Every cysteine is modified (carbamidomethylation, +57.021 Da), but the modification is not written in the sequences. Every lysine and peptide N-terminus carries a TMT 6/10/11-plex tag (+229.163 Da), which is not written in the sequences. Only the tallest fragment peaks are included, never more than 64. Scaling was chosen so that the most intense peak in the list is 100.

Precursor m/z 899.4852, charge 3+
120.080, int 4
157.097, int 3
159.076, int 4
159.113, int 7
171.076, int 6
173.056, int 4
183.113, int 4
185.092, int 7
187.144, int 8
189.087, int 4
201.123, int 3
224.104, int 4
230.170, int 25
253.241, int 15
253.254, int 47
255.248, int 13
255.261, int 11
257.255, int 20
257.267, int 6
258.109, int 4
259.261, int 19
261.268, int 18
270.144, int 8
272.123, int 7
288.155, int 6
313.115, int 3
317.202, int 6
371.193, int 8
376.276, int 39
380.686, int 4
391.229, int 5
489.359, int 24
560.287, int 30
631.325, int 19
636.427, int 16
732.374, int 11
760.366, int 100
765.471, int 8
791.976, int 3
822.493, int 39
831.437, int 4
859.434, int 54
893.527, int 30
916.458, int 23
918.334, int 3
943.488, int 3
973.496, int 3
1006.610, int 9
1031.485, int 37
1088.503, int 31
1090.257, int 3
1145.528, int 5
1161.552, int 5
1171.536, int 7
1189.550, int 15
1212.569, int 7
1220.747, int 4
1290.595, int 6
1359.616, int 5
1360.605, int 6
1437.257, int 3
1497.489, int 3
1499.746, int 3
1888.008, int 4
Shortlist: {"SQDAEVGDGTTSVTLLAGEFLK": "99%"}
Mods: only the fixed ones | Formula: C112[13C]8H196N26[15N]2O41 | Monoisotopic mass: 2695.4322 Da | Precursor error: +0.6 ppm | Cleavages seen: 18 of 21 | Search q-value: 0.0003 | From protein: T-complex protein 1 subunit eta (MGAL_10B032682, A0A8B6BET1) | Residues: 91-112 | Residues whose order the peaks leave open: Q2-D3, S12-V13, T14-L15
Labelled peaks:
120.080, int 4 immonium F
157.097, int 3 internal VG
159.076, int 4 internal GT
159.113, int 7 ?
171.076, int 6 internal TS-H2O
173.056, int 4 internal GD
183.113, int 4 internal VT-H2O
185.092, int 7 ?
187.144, int 8 ?
189.087, int 4 internal TS
201.123, int 3 internal VT
224.104, int 4 ?
230.170, int 25 cleaved tag
253.241, int 15 ?
253.254, int 47 ?
255.248, int 13 ?
255.261, int 11 ?
257.255, int 20 ?
257.267, int 6 ?
258.109, int 4 internal AGE
259.261, int 19 ?
261.268, int 18 ?
270.144, int 8 internal TSV-H2O
272.123, int 7 internal VGD
288.155, int 6 internal TSV
313.115, int 3 ?
317.202, int 6 b1
371.193, int 8 internal LAGE
376.276, int 39 y1
380.686, int 4 ?
391.229, int 5 ?
489.359, int 24 y2
560.287, int 30 b3
631.325, int 19 b4
636.427, int 16 y3
732.374, int 11 a5
760.366, int 100 b5
765.471, int 8 y4
791.976, int 3 ?
822.493, int 39 y5
831.437, int 4 a6
859.434, int 54 b6
893.527, int 30 y6
916.458, int 23 b7
918.334, int 3 ?
943.488, int 3 ?
973.496, int 3 ?
1006.610, int 9 y7
1031.485, int 37 b8
1088.503, int 31 b9
1090.257, int 3 ?
1145.528, int 5 ?
1161.552, int 5 a10
1171.536, int 7 b10-H2O
1189.550, int 15 b10
1212.569, int 7 ?
1220.747, int 4 y9
1290.595, int 6 b11
1359.616, int 5 b12-H2O
1360.605, int 6 b12-NH3
1437.257, int 3 ?
1497.489, int 3 ?
1499.746, int 3 ?
1888.008, int 4 ?

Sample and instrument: The analysed material came from Mytilus galloprovincialis. Recorded for this sample: material: oocytes; multiplexed conditions: seawater control, DMSO 1.5 M, ethylene glycol 1.5 M, each cryoprotectant with flash freezing or monitored slow freezing; fraction: 4. The protease used was trypsin. Measurements were performed with LTQ Orbitrap Elite as the instrument.